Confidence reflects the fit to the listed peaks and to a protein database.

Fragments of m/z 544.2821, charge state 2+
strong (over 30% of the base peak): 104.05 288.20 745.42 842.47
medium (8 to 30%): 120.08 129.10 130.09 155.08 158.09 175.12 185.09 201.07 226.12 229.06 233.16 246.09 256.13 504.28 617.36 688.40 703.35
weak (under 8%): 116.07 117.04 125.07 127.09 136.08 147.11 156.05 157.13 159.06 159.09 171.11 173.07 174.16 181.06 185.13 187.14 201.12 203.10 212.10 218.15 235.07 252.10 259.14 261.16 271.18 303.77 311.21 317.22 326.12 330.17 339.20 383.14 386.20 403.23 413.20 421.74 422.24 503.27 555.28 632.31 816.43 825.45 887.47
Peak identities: 175.12 = y1 +R, 288.20 = y2 +L, 403.23 = y3 +D, 504.28 = y4 +T, 617.36 = y5 +L, 688.40 = y6 +A, 745.42 = y7 +G, 842.47 = y8 +P, 421.74 = y8²⁺, 246.09 = b2 +MN, 158.09 = y1-NH3, 271.18 = y2-NH3, 386.20 = y3-NH3, 825.45 = y8-NH3, 229.06 = b2-NH3, 326.12 = b3-NH3, 383.14 = b4-NH3, 127.09 = int. PG-CO, 155.08 = int. PG, 157.13 = int. AL-CO, 185.13 = int. AL, 212.10 = int. NP, 226.12 = int. PGA, 330.17 = int. LTD, 339.20 = int. PGAL, 555.28 = int. PGALTD, 104.05 = imm M
Ranked matches:
* MNPGALTDLR - 0.99
Mods: none | Monoisotopic mass: 1086.5492 Da | Mass error: +0.4 ppm | Share of listed intensity explained: 66% | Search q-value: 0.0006 | Measured neutral mass: 1086.550 Da | Order taken from the database: M1-N2

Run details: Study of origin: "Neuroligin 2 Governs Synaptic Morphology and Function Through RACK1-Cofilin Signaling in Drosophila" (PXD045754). Species sampled: Drosophila melanogaster. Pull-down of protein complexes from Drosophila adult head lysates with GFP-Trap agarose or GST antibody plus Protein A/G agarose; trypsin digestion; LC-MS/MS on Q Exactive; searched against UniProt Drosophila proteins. Digestion: trypsin. Instrument: Q Exactive; fragmentation: HCD.